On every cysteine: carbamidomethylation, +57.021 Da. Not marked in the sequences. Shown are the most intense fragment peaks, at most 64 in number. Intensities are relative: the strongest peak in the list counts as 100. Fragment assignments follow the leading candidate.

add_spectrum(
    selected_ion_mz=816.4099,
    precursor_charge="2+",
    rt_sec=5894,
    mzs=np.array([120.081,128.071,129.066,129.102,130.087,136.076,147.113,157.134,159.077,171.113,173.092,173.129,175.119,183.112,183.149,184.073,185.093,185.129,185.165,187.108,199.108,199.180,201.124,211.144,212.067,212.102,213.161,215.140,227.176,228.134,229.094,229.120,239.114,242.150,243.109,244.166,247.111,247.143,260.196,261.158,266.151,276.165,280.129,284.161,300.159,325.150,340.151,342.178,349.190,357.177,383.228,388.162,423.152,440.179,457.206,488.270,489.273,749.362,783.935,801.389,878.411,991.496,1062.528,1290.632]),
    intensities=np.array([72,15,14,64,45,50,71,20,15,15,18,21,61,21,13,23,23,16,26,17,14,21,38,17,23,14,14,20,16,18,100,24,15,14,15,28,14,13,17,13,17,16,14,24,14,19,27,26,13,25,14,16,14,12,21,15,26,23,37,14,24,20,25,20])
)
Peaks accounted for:
- 147.113: y1
- 349.190: y3
- 749.362: y7
- 878.411: y8
- 991.496: y9
- 1062.528: y10
- 1290.632: y12
- 229.094: b2
- 342.178: b3
- 457.206: b4
- 129.102: y1-H2O
- 130.087: y1-NH3
- 212.067: b2-NH3
- 325.150: b3-NH3
- 440.179: b4-NH3
Sequence: NNIDLALEANQSAMK 99%
Molecular formula: C67H114N20O25S
Monoisotopic mass: 1630.7985 Da
Backbone bonds with an ion: 9 of 14
Source protein: MATH domain-containing protein (pqn-87, G2HK03)
Position in protein: 336-350
Protein's organism: Caenorhabditis elegans
Measured neutral mass: 1630.805 Da
Residues the ladder does not order: A9-S12, A13-M14

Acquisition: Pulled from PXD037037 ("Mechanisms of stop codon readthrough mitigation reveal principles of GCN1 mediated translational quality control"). Species listed for the study: Caenorhabditis elegans and Homo sapiens. Protease for the digest: trypsin. Mass spectrometer: Q Exactive HF. Fragmentation method: HCD.